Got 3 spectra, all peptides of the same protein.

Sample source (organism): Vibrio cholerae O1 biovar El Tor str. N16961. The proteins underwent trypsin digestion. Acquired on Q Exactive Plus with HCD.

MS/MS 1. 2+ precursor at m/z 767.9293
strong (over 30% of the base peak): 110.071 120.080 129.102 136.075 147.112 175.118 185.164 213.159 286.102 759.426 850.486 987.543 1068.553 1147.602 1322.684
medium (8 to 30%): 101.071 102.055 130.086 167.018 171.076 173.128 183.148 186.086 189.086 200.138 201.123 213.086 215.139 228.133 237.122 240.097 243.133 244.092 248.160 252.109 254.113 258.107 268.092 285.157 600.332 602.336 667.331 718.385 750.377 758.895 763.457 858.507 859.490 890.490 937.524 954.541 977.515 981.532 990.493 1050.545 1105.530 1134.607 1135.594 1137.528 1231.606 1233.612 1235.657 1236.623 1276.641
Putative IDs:
- VLSTFEVNQGSLIK (confident, 99%)
Ions assigned:
147.112 y1
759.426 y7
858.507 y8
987.543 y9
1134.607 y10
1235.657 y11
1322.684 y12
718.385 y13++
213.159 b2
129.102 y1-H2O
130.086 y1-NH3
185.164 a2
101.071 Q immonium
102.055 E immonium
120.080 F immonium

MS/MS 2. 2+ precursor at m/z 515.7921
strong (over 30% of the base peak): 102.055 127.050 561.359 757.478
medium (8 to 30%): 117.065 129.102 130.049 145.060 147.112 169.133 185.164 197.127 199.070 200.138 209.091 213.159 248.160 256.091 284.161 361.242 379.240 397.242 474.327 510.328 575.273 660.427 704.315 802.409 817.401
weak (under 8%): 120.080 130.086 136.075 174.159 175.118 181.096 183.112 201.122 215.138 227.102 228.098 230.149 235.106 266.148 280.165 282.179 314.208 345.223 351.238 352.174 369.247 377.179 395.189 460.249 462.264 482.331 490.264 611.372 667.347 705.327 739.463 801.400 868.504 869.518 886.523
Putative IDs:
- GSEPVSLITK (confident, 99%)
Ions assigned:
147.112 y1
248.160 y2
361.242 y3
474.327 y4
561.359 y5
660.427 y6
757.478 y7
379.240 y7++
886.523 y8
145.060 b2
129.102 y1-H2O
130.086 y1-NH3
230.149 y2-H2O
739.463 y7-H2O
868.504 y8-H2O
127.050 b2-H2O
256.091 b3-H2O
117.065 a2
169.133 PV-CO internal
183.112 SL-H2O internal
197.127 PV internal
201.122 SL internal
209.091 EP-H2O internal
215.138 IT internal
227.102 EP internal
266.148 PVS-H2O internal
284.161 PVS internal
314.208 SLI internal
397.242 PVSL internal
510.328 PVSLI internal
611.372 PVSLIT internal
102.055 E immonium

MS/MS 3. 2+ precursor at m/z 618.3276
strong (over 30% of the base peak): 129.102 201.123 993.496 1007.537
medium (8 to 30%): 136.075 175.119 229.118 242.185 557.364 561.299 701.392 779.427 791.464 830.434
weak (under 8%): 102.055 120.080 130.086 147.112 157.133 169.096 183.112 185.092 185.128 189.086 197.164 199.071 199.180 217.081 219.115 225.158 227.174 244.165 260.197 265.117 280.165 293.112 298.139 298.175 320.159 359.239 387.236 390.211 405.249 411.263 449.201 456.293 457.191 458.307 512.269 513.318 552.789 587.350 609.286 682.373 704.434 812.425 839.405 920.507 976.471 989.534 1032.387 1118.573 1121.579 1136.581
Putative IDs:
- VESESFPSIIK (confident, 99%)
Ions assigned:
147.112 y1
260.197 y2
557.364 y5
704.434 y6
791.464 y7
920.507 y8
1007.537 y9
1136.581 y10
229.118 b2
129.102 y1-H2O
130.086 y1-NH3
242.185 y2-H2O
989.534 y9-H2O
1118.573 y10-H2O
298.139 b3-H2O
201.123 a2
280.165 PSI-H2O internal
298.175 PSI internal
102.055 E immonium
120.080 F immonium

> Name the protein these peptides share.
Aspartokinase (VC_0547, Q9KUH4).

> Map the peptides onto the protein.
VLSTFEVNQGSLIK (230-243), VESESFPSIIK (265-275), GSEPVSLITK (316-325).

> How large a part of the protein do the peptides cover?
9% coverage, from 35 of 395 residues.